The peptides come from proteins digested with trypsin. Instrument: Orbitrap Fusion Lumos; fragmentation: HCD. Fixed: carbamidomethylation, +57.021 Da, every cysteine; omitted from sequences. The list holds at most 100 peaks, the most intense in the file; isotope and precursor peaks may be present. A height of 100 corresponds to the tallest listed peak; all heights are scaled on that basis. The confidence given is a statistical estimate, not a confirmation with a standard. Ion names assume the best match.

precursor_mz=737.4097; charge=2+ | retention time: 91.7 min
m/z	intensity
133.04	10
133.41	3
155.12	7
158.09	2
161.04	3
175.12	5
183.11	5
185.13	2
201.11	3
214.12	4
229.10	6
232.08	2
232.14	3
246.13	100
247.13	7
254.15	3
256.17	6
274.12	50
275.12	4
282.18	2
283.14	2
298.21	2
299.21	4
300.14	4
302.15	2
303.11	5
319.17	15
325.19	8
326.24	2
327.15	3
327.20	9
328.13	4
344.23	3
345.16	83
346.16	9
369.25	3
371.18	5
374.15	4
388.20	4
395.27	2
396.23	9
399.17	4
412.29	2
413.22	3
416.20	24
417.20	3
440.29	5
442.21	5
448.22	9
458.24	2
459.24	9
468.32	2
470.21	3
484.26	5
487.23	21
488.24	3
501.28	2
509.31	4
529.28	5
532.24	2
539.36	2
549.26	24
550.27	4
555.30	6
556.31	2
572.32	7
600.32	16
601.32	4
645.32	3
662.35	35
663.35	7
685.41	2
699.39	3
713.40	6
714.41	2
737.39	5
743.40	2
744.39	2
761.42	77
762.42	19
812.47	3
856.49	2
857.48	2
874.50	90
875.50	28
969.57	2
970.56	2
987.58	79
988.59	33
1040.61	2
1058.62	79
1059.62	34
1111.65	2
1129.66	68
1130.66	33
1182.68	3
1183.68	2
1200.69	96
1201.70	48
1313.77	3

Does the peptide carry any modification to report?
Negative.

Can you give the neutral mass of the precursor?
Using (m/z − 1.00728) × 2, the mass is 1472.805 Da.

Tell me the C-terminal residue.
R, that is, arginine.

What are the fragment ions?
ion	m/z
a1	133.04
y1-NH3	158.09
y1	175.12
internal LA	185.13
internal AAA	214.12
y2	232.14
a2	246.13
a2 13C	247.13
internal LAA	256.17
b2	274.12
b2 13C	275.12
internal ALI	298.21
y3-NH3	302.15
y3	319.17
internal LIV	326.24
b3-H2O	327.15
internal LAAA	327.20
b3	345.16
b3 13C	346.16
internal AALI	369.25
a4	388.20
b4	416.20
b4 13C	417.20
y4	448.22
a5	459.24
b5	487.23
b5 13C	488.24
y5-NH3	532.24
y5	549.26
y5 13C	550.27
a6	572.32
b6	600.32
b6 13C	601.32
y6-NH3	645.32
y6	662.35
y6 13C	663.35
a7	685.41
b7	713.40
b7 13C	714.41
y7-H2O	743.40
y7-NH3	744.39
y7	761.42
y7 13C	762.42
b8	812.47
y8-H2O	856.49
y8	874.50
y8 13C	875.50
y9-H2O	969.57
y9-NH3	970.56
y9	987.58
y9 13C	988.59
y10-H2O	1040.61
y10	1058.62
y10 13C	1059.62
y11-H2O	1111.65
y11	1129.66
y11 13C	1130.66
y12-H2O	1182.68
y12-H2O 13C	1183.68
y12	1200.69
y12 13C	1201.70
y13	1313.77

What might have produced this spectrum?
* CLAAALIVLTESGR (99%)

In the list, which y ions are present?
y1, y2, y3, y4, y5, y6, y7, y8, y9, y10, y11, y12 and y13.

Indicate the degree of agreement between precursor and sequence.
Calc. m/z 737.4083, error +1.9 ppm.

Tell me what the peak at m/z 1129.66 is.
m/z 1129.66 is identified as y11, representing the last 11 residues (AALIVLTESGR), charge 1+.

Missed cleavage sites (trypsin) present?
Zero missed sites.